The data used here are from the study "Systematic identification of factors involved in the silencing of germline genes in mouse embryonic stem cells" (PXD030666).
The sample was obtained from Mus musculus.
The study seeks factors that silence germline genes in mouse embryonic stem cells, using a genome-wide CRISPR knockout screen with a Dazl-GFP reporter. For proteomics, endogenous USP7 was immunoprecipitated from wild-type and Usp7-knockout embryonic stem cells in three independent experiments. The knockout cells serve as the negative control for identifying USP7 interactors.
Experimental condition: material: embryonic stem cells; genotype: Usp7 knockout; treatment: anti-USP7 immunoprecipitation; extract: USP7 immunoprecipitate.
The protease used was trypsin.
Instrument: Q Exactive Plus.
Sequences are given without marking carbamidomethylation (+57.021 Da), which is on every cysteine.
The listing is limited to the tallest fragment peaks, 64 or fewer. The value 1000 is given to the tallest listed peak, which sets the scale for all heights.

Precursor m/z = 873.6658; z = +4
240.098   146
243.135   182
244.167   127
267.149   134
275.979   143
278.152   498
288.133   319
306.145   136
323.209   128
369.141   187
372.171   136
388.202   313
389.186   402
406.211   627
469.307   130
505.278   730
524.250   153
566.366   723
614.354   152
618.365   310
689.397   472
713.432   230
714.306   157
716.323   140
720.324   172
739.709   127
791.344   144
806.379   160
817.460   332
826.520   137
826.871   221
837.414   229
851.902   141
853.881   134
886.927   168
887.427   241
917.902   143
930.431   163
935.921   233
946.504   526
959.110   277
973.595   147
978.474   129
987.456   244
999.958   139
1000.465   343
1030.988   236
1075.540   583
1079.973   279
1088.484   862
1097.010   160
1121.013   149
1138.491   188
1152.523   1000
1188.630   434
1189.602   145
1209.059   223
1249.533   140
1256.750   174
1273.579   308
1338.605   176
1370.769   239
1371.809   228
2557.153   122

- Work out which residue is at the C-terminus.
  The residue is lysine (K).

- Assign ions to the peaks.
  {"278.152": "y2 +MK", "406.211": "y3 +Q", "505.278": "y4 +V", "618.365": "y5 +L", "689.397": "y6 +A", "817.460": "y7 +Q", "946.504": "y8 +E", "1075.540": "y9 +E", "1188.630": "y10 +L", "306.145": "b3 +ASF", "524.250": "b5 +FA", "886.927": "b17++", "930.431": "b18++ +S", "987.456": "b19++ +N", "1030.988": "b20++ +S", "1088.484": "b21++ +D", "1152.523": "b22++ +Q", "1209.059": "b23++ +L", "806.379": "b23+++", "1273.579": "b24++ +E", "388.202": "y3-H2O", "389.186": "y3-NH3", "851.902": "y15-NH3++", "887.427": "y16-NH3++", "288.133": "b3-H2O", "1079.973": "b21-NH3++", "243.135": "int LE"}

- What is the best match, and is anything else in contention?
  ASFFAASDENHRPLSAASNSDQLEEQALVQMK (prob. 0.99)

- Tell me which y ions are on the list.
  y2, y3, y4, y5, y6, y7, y8, y9 and y10.

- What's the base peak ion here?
  The peak at m/z 1152.523 is assigned to b22++, which represents the first 22 residues (ASFFAASDENHRPLSAASNSDQ), charge 2+.

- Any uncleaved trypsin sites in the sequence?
  No site was missed.